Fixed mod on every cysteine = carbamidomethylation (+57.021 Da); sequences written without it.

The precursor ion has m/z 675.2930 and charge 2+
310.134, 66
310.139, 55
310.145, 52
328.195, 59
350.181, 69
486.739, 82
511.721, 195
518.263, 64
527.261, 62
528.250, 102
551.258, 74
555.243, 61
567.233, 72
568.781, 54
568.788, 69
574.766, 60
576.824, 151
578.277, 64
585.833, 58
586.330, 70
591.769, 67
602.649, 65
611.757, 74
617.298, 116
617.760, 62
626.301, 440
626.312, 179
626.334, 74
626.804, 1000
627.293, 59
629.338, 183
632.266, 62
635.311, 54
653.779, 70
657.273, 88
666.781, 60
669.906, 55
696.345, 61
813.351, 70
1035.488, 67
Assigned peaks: 626.301 p-H3PO4 2+; 511.721 y8 2+; 629.338 y5; 567.233 y9-H2O 2+; 527.261 y9-H3PO4 2+; 617.760 y10-H2O 2+; 666.781 p-NH3 2+; 310.139 b3-H2O
Match: PTEPES(ph)PKNDR (likely, 70%)

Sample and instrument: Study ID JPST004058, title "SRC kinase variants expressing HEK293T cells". The sample is from Homo sapiens. Digested with trypsin.